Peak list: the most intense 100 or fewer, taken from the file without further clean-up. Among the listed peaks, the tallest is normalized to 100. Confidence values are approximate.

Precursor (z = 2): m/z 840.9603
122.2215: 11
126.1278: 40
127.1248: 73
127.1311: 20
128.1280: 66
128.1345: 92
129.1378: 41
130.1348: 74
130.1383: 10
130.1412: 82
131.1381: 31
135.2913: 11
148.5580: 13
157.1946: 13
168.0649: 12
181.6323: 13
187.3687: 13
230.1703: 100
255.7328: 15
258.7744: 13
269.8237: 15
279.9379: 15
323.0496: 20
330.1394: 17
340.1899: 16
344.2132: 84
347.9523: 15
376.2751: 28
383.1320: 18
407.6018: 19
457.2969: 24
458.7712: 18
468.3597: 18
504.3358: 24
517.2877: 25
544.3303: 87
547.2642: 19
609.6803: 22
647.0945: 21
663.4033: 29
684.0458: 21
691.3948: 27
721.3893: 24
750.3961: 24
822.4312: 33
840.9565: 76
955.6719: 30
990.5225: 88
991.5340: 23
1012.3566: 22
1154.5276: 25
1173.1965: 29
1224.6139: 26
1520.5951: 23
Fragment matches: cleaved tag (230.1703), reporter ion (128.1345), y7 (990.5225), b3 (544.3303), b1 (344.2132), reporter ion (130.1412), precursor^2+ (840.9565), reporter ion (130.1348), reporter ion (127.1248), reporter ion (128.1280), reporter ion (129.1378), reporter ion (126.1278), y5 (822.4312), reporter ion (131.1381), a4 (663.4033), y1 (376.2751), b4 (691.3948), y9 (1224.6139), b2 (457.2969), y4 (721.3893), y2 (504.3358), y7 iso1 (991.5340), reporter ion (127.1311), reporter ion (130.1383)
Assignment: (tmt)-NISFPATGC(cam)QK(tmt) (high)
Modified residues: a TMT 6/10/11-plex tag on the N-terminus, carbamidomethylation on C9 and a TMT 6/10/11-plex tag on K11
Error: -0.6 ppm
Bond coverage: 8 of 10
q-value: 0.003
Source protein: Small ribosomal subunit protein eS6 (RPS6, P62753)
Measured neutral mass: 1679.906 Da
Cleavage: one end was not made by the enzyme

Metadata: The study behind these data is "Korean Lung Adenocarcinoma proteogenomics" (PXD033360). This one is from Homo sapiens. Experimental condition: material: lung tissue; clinical group: never-smoker lung adenocarcinoma without EGFR or ALK alteration; extract: tryptic peptides, high-pH reversed-phase fraction, global proteome; fraction: 12. Digested with trypsin. Setup: Q Exactive, HCD.